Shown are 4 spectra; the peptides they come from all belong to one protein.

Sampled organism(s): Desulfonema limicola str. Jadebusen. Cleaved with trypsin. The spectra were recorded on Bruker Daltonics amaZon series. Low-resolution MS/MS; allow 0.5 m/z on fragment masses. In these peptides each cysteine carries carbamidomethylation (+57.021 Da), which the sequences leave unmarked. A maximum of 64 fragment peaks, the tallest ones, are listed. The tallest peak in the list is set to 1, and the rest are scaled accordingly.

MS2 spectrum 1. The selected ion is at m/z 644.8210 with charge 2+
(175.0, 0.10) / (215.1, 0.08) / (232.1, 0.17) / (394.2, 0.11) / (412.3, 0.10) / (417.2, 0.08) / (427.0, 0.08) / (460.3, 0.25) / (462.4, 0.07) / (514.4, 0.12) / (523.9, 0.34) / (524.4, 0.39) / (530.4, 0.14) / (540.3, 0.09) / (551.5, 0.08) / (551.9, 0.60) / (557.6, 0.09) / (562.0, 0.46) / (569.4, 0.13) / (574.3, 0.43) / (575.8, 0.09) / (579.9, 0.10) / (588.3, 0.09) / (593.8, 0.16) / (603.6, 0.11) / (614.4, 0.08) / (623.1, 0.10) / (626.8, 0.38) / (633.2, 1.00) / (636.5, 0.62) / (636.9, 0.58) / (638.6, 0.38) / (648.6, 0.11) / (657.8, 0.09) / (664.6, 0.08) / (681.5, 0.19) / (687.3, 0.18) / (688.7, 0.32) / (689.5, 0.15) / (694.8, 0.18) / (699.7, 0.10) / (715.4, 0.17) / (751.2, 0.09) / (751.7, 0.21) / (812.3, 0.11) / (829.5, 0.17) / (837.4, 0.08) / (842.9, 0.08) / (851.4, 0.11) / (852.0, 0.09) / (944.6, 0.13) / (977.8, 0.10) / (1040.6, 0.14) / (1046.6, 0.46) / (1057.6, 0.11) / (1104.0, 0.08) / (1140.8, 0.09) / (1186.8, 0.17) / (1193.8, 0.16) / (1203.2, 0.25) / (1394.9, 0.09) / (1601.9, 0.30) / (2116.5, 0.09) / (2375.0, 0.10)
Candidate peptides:
1) LENMNLNDLGR: confident, 99%
Assignments: 175.0 = y(1), 232.1 = y(2), 460.3 = y(4), 574.3 = y(5), 687.3 = y(6), 1046.6 = y(9), 523.9 = y(9) 2+, 588.3 = y(10) 2+, 715.4 = b(6), 829.5 = b(7), 944.6 = b(8), 1057.6 = b(9), 812.3 = b(7)-NH3, 1040.6 = b(9)-NH3, 215.1 = a(2) or y(2)-NH3

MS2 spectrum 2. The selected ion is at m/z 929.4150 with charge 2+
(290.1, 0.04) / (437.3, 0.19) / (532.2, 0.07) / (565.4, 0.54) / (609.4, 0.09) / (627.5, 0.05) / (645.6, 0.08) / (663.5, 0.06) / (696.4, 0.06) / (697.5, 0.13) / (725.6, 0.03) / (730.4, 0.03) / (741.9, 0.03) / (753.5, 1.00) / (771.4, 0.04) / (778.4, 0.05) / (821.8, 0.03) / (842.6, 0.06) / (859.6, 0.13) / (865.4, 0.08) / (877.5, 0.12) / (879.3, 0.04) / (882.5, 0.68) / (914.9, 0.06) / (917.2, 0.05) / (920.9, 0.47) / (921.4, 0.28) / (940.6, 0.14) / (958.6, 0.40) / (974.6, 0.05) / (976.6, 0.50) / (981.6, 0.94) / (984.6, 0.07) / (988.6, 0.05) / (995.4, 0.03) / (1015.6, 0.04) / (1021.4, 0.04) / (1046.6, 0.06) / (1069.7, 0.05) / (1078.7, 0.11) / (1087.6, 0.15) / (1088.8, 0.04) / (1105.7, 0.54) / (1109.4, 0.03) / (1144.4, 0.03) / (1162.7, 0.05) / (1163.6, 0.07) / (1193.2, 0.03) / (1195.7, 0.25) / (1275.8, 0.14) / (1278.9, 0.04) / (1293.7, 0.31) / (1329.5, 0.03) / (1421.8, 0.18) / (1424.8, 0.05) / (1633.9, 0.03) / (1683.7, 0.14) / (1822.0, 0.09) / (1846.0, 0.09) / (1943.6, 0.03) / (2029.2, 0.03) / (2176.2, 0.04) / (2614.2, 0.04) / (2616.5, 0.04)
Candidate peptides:
1) SMETTLDVVEGMQFDR: confident, 99%
Assignments: 437.3 = y(3), 565.4 = y(4), 696.4 = y(5), 753.5 = y(6), 882.5 = y(7), 981.6 = y(8), 1195.7 = y(10), 663.5 = b(6), 778.4 = b(7), 877.5 = b(8), 976.6 = b(9), 1105.7 = b(10), 1162.7 = b(11), 1293.7 = b(12), 1421.8 = b(13), 1683.7 = b(15), 865.4 = y(7)-NH3, 532.2 = b(5)-H2O, 645.6 = b(6)-H2O, 859.6 = b(8)-H2O, 958.6 = b(9)-H2O, 1087.6 = b(10)-H2O, 1275.8 = b(12)-H2O, 920.9 = prec-H2O 2+, 921.4 = prec-NH3 2+

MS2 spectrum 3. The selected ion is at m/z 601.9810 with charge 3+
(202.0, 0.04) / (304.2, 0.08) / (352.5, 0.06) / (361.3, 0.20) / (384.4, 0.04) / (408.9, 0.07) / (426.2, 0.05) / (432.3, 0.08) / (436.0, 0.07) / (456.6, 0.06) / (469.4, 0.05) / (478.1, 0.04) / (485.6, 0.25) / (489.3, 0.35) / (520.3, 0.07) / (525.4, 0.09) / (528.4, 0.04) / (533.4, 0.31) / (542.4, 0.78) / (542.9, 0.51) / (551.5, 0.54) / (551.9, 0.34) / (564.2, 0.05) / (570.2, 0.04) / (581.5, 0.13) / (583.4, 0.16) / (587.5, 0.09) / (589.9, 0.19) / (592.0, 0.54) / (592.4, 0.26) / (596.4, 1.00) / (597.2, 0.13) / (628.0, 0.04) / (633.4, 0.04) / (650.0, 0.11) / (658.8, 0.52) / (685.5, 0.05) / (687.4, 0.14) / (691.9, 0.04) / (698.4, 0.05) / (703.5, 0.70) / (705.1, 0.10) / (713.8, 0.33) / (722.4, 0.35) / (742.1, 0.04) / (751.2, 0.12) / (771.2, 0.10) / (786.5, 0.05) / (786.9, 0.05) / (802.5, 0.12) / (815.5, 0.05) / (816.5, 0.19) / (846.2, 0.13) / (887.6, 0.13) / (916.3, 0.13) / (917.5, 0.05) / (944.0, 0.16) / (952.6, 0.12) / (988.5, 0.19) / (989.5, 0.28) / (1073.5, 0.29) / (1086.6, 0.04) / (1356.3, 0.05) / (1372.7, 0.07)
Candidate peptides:
1) ISIDKDNTTIVDGAGER: confident, 99%
Assignments: 304.2 = y(2), 361.3 = y(3), 432.3 = y(4), 489.3 = y(5), 703.5 = y(7), 816.5 = y(8), 408.9 = y(8) 2+, 802.5 = y(15) 2+, 846.2 = y(16) 2+, 786.5 = b(7), 887.6 = b(8), 988.5 = b(9), 551.5 = b(10) 2+, 658.8 = b(12) 2+, 1372.7 = b(13), 722.4 = b(14) 2+, 751.2 = b(15) 2+, 815.5 = b(16) 2+, 685.5 = y(7)-H2O, 542.4 = b(10)-H2O 2+, 592.0 = b(11)-H2O 2+, 742.1 = b(15)-H2O 2+, 596.4 = prec-H2O 3+

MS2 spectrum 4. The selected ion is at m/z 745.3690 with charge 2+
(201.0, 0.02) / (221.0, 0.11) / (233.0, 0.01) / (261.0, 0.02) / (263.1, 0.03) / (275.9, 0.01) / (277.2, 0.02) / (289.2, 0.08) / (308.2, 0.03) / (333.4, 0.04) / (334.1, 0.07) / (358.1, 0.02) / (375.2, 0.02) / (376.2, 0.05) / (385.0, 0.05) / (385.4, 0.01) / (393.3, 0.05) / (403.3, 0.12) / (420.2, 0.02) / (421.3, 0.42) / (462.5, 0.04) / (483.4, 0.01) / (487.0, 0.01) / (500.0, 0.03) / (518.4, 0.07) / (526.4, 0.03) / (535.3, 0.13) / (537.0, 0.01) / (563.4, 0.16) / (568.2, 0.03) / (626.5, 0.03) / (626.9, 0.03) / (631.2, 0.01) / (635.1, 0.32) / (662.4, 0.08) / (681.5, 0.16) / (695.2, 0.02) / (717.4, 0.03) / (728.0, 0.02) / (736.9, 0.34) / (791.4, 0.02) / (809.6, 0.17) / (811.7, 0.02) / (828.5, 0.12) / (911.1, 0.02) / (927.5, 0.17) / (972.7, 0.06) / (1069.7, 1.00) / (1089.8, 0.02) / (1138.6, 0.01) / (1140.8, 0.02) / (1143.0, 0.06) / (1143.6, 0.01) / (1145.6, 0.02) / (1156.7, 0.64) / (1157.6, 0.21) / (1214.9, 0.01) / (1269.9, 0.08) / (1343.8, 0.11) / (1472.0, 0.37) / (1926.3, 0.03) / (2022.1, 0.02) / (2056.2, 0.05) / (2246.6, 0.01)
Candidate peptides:
1) GYLSPYFVTDAEK: confident, 99%
Assignments: 462.5 = y(4), 563.4 = y(5), 662.4 = y(6), 809.6 = y(7), 972.7 = y(8), 1069.7 = y(9), 535.3 = y(9) 2+, 1156.7 = y(10), 1269.9 = y(11), 635.1 = y(11) 2+, 221.0 = b(2), 421.3 = b(4), 518.4 = b(5), 681.5 = b(6), 828.5 = b(7), 927.5 = b(8), 1143.6 = b(10), 1343.8 = b(12), 526.4 = y(9)-H2O 2+, 1138.6 = y(10)-H2O, 626.5 = y(11)-H2O 2+, 403.3 = b(4)-H2O, 393.3 = a(4), 1157.6 = y(10) M+1

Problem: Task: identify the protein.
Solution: Chaperonin GroEL (groL, A0A975BD65).

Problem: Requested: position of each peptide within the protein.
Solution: SMETTLDVVEGMQFDR (181-196), GYLSPYFVTDAEK (197-209), LENMNLNDLGR (308-318), ISIDKDNTTIVDGAGER (322-338).

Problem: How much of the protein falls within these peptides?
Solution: 10% of the protein: 57 of 549 residues.